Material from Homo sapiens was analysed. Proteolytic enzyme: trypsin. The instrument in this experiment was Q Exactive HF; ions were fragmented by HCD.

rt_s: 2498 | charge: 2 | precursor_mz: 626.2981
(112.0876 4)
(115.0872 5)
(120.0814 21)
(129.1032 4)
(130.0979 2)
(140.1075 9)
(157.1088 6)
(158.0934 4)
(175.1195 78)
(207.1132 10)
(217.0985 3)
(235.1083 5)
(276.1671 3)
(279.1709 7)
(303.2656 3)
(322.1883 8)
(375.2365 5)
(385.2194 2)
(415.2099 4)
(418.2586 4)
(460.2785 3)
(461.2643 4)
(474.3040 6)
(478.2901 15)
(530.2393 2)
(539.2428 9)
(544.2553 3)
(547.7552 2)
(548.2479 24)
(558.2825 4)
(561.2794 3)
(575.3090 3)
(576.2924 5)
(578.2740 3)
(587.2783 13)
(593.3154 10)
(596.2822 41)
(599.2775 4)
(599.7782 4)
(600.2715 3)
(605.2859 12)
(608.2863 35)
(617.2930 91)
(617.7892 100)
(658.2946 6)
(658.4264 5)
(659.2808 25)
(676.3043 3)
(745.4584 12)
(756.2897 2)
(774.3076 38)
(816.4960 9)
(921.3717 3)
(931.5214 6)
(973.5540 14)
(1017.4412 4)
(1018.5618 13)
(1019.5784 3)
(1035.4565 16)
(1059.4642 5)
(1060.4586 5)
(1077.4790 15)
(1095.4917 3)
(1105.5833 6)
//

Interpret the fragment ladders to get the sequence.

The neutral mass calculated from the precursor m/z 626.2981 and charge 2+ is 1250.582 Da.

y ions in order from the C-terminus, measured from water plus a proton (19.018):
y1 175.1195: +156.1017 = R
y3 478.2901: +303.1706 = a gap that may be F + R (this step gives no order)
y4 593.3154: +115.0253 = D
Last y -> MH+ (whole peptide): 658.27 = unidentified residues

The b series goes from the N-terminus, and its starting value is a proton (1.007):
b? 415.2099: +414.2026 = unidentified residues
b? 544.2553: +129.0454 = E
b? 659.2808: +115.0255 = D
b? 774.3076: +115.0268 = D
b? 921.3717: +147.0641 = F
b? 1077.4790: +156.1073 = R
The whole peptide (MH+ - H2O) lies 156.10 above the last b ion, matching R

These steps get as far as (414.2026 Da)EDDFRR, leaving the gaps open.

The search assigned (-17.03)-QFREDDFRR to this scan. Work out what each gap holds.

414.2026 = (-17.03)-QFR (calculated 414.202)
Total: 1250.579 Da calculated, 1250.582 Da from the precursor.

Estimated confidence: high
Fragment assignments:
y1	175.1195
y3	478.2901
y4	593.3154
b3	415.2099
b4	544.2553
b5	659.2808
b6	774.3076
b7	921.3717
b8	1077.4790
b8(2+)	539.2428
y1-H2O	157.1088
y1-NH3	158.0934
y3-H2O	460.2785
y3-NH3	461.2643
y4-H2O	575.3090
y4-NH3	576.2924
b6-H2O	756.2897
b8-H2O	1059.4642
b8-NH3	1060.4586
b8-H2O(2+)	530.2393
parent-H2O(2+)	617.2930
parent-NH3(2+)	617.7892
int. FRED	548.2479
Imm-R-NH3	112.0876
Imm-F	120.0814